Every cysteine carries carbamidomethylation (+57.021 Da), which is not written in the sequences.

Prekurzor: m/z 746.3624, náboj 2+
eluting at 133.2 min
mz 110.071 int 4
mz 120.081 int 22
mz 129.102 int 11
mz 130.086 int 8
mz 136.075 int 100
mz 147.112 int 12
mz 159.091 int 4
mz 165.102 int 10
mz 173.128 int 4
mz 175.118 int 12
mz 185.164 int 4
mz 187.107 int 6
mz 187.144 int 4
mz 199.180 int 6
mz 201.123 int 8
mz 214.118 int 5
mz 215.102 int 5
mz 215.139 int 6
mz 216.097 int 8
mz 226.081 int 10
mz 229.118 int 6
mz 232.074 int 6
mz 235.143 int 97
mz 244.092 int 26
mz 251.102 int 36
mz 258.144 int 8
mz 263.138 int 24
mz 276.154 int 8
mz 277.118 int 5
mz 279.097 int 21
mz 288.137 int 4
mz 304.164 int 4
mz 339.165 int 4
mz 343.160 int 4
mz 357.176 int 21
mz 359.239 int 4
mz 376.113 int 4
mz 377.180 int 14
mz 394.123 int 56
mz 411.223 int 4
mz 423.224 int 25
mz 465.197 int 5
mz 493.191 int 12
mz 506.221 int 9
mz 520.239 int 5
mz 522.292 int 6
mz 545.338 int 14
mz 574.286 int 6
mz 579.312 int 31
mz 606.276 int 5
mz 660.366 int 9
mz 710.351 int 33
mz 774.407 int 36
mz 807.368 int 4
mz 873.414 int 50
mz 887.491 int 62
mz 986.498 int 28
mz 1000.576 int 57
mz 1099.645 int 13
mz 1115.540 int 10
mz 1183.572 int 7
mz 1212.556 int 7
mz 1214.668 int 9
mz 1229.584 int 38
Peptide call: YVNELYMGVFEK (secure, 99%)
Molecular formula: C70H102N14O20S | Theoretical neutral mass: 1490.7116 Da | Bonds covered: 10 of 11 | Observed mass: 1490.710 Da
Labelled peaks:
y1	147.112
y2	276.154
y3	423.224
y4	522.292
y5	579.312
y6	710.351
y7	873.414
y8	986.498
y9	1115.540
y10	1229.584
b2	263.138
b3	377.180
b4	506.221
y1-H2O	129.102
y1-NH3	130.086
y2-H2O	258.144
y10-NH3	1212.556
a2	235.143
int VN	214.118
int NE-CO	216.097
int NE-H2O	226.081
int NE	244.092
int FE	277.118
int MGV	288.137
int GVF	304.164
int NEL-H2O	339.165
int VNE	343.160
int NEL	357.176
int NELY	520.239
imm(F)	120.081
imm(Y)	136.075

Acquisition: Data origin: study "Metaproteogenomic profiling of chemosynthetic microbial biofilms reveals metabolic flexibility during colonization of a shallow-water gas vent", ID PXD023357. Experimental condition: organism: microbial mat metagenome (Epsilon- and Gammaproteobacteria); material: filamentous microbial biofilm; setting: shallow-water marine gas vent, about 3 m depth; extract: total protein, Laemmli buffer and urea, in-gel trypsin digest; method: label-free nanoLC-MS/MS, C18, Q Exactive HF, data-dependent acquisition. The sample was digested using trypsin.